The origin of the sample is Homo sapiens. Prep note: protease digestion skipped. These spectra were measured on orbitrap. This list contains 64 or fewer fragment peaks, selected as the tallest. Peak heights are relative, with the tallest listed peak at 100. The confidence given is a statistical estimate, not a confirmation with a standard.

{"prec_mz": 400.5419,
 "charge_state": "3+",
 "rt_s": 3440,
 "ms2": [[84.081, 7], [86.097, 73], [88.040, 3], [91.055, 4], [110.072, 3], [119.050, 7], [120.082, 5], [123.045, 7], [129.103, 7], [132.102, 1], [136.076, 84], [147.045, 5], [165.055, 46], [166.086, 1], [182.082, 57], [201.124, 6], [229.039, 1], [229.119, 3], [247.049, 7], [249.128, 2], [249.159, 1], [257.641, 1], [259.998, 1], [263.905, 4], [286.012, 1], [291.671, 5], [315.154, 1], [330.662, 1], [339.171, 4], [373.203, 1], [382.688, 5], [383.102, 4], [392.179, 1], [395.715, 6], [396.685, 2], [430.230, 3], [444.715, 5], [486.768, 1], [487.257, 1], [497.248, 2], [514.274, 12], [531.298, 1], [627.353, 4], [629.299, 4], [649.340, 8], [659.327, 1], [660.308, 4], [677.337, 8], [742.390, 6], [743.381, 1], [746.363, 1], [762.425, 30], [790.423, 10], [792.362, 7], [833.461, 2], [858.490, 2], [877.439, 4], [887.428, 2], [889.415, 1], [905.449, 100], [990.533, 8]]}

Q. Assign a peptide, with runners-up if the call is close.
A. KRNDYLDIY
Certainty: firm, 99%

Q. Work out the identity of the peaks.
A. 182.082 = y1+ +Y, 514.274 = b4+, 257.641 = b4++, 677.337 = b5+ +Y, 339.171 = b5++, 790.423 = b6+ +L, 395.715 = b6++, 905.449 = b7+ +D, 392.179 = y3-H2O+, 497.248 = b4-NH3+, 249.128 = b4-NH3++, 659.327 = b5-H2O+, 660.308 = b5-NH3+, 330.662 = b5-NH3++, 444.715 = b7-NH3++, 649.340 = a5+, 762.425 = a6+, 201.124 = int(LD-CO), 229.119 = int(LD), 84.081 = imm K-NH3, 86.097 = imm L/I, 88.040 = imm D, 136.076 = imm Y

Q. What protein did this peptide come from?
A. Complement C2 (C2, P06681), residues 401 to 409.

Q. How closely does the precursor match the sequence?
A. Calculated m/z: 400.5400; error: +4.7 ppm.

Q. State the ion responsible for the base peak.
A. The signal at m/z 905.449 corresponds to b7+, namely the first 7 residues (KRNDYLD), charge 1+.

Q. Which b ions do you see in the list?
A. b4, b5, b6 and b7.